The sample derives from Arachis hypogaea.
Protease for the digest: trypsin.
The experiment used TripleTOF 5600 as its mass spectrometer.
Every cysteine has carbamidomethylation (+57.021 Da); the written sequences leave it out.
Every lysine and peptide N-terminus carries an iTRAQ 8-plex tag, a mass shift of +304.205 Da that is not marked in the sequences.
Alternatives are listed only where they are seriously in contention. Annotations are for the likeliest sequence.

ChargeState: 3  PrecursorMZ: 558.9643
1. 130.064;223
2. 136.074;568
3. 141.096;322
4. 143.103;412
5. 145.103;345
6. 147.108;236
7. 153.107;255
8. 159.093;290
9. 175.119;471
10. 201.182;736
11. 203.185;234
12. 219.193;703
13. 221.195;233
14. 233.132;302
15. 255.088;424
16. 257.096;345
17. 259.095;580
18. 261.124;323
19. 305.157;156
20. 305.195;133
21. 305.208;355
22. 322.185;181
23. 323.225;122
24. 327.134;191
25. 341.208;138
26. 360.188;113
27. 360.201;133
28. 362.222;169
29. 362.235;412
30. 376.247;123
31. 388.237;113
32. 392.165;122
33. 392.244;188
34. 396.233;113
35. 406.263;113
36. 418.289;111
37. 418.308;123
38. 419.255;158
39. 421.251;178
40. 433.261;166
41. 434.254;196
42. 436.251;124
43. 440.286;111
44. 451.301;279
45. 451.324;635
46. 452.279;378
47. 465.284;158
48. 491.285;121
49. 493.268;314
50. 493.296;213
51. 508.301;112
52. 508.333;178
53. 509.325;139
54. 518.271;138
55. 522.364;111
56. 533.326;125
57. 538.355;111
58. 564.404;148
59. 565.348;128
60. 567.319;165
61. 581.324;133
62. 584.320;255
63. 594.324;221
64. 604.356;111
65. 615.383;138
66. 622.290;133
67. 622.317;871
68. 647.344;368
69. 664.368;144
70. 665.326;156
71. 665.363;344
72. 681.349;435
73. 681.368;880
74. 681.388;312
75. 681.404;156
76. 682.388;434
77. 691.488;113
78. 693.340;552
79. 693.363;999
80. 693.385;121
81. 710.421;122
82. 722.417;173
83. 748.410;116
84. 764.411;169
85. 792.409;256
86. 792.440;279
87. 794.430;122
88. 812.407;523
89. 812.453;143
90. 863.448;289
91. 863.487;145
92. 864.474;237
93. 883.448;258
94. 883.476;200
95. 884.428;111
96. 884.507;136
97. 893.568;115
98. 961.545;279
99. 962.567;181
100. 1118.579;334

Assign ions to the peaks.
175.119	y1 +R
322.185	y2 +F
421.251	y3 +V
584.320	y4 +Y
681.368	y5 +P
812.407	y6 +M
883.448	y7 +A
362.235	b1 +G
493.268	b2 +M
622.317	b3 +E
693.363	b4 +A
792.409	b5 +V
863.448	b6 +A
305.157	y2-NH3
465.284	a2
594.324	a3
360.188	int(PYV)
392.165	int(MPY)
136.074	immonium Y

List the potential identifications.
GMEAVAMPYVFR, very likely

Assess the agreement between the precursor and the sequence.
Taking 558.9598 as the calculated m/z, the error equals +8.0 ppm.

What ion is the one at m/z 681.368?
The peak at m/z 681.368 belongs to y5, i.e. the last 5 residues (PYVFR), charge 1+.